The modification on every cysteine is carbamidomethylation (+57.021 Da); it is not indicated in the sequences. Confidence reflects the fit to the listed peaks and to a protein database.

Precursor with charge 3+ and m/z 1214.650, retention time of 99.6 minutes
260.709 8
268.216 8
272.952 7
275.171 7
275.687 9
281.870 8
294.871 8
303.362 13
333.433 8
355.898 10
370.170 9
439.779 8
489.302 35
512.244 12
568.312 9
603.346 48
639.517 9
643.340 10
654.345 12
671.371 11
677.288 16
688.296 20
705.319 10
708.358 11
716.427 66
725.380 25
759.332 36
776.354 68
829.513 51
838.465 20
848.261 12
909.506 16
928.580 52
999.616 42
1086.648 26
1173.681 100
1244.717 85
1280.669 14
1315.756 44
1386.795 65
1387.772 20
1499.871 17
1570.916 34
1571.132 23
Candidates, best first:
1) VASNADFAPLDTNLAIAASQTALAAASSAVILNTLQK (confidence 90%)
Calculated monoisotopic mass: 3640.9312 Da; Bond coverage: 16 of 36; From protein: Transporter (A0A3Q0KM03); Precursor neutral mass: 3640.928 Da; Residues whose order the peaks leave open: V1-F7, P9-T21, T34-L35, Q36-K37
Assignments:
- 1173.681: y_11
- 1244.717: y_12
- 776.354: b_8
- 716.427: y_6
- 1386.795: y_14
- 928.580: y_8
- 829.513: y_7
- 603.346: y_5
- 1315.756: y_13
- 999.616: y_9
- 759.332: b_8-17
- 489.302: y_4
- 1570.916: y_16
- 1086.648: y_10
- 688.296: b_7-17
- 1499.871: y_15
- 654.345: internal PLDTNL
- 705.319: b_7
- 275.171: y_2

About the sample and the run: Sample from Schistosoma mansoni. Conditions of this sample: material: esophageal fragment of adult worm; time: adult, 45 days after mouse infection. The peptides come from proteins digested with trypsin. Recorded on Q Exactive HF.